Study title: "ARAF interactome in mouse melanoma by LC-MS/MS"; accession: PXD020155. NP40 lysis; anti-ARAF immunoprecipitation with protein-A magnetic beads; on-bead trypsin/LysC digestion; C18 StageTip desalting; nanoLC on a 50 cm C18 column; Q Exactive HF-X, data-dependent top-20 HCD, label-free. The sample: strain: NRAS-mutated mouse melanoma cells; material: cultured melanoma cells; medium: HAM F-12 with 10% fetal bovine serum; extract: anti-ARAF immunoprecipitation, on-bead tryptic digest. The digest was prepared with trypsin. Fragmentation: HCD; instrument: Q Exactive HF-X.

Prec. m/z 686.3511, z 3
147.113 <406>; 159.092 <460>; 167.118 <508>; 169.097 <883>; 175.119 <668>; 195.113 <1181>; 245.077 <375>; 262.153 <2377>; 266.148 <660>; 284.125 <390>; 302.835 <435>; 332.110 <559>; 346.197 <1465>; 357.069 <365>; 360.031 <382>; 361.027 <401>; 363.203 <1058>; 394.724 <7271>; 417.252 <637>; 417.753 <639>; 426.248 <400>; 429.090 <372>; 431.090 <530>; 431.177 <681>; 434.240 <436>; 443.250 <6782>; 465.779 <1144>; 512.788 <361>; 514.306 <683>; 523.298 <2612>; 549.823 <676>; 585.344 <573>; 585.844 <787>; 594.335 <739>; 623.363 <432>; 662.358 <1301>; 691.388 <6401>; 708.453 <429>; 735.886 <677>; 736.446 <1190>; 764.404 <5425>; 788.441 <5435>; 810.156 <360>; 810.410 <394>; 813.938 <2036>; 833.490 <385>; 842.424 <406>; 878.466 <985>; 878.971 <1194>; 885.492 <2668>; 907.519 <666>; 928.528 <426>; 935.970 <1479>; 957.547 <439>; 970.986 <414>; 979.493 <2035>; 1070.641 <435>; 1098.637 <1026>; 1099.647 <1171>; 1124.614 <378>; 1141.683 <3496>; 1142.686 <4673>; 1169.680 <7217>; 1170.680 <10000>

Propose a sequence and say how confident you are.
VSDEVGFGLEHVSREQIR (firm)

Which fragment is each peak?
b2-H2O 169.097 | y1 175.119 | b3-H2O 284.125 | SDE internal 332.110 | y6 2+ 394.724 | b4 431.177 | y8 2+ 512.788 | y11 2+ 662.358 | y12 2+ 735.886 | y13 2+ 764.404 | y6 788.441 | y14 2+ 813.938 | y15 2+ 878.466 | y15 2+ 13C 878.971 | y16 2+ 935.970 | y17-NH3 2+ 970.986 | y17 2+ 979.493
Further peaks fit a co-eluting peptide: AAVGPARLPPPAAPPPAPPPGR, charge 3, m/z 685.39; its peaks: y4 426.248 | y5 523.298 | y6 594.335 | b7 623.363 | y7 691.388 | b8 736.446 | y9 885.492 | b12 1098.637 | y12 1124.614 | b13 1169.680